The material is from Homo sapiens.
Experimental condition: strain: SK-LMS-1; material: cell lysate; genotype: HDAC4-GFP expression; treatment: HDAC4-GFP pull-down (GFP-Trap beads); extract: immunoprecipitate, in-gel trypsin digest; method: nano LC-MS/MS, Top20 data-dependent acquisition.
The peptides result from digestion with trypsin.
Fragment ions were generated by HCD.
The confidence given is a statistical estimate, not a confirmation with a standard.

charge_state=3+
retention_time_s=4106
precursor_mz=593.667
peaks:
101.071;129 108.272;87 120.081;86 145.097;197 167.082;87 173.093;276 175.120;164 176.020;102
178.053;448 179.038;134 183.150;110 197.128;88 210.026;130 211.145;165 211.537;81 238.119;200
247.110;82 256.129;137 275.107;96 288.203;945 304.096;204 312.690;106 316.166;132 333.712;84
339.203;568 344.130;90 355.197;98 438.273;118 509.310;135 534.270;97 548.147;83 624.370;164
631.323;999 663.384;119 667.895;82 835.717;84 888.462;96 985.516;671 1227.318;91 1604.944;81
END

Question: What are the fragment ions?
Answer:
y5	631.323
y2	288.203
y9	985.516
int PLQ	339.203
b2	173.093
int APS-H2O	238.119
a2	145.097
int LP	211.145
b6	624.370
y1	175.120
int APS	256.129
int PLQVA	509.310
y5++	316.166
imm(Q)	101.071
int PLQV	438.273
int LP-CO	183.150
int VAPS	355.197
y4	534.270
y8	888.462
int PMD	344.130
int VP	197.128

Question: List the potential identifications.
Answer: TALPLQVAPSAVPMDLR
Confidence: firm
Next best: none close

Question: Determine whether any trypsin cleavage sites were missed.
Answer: No.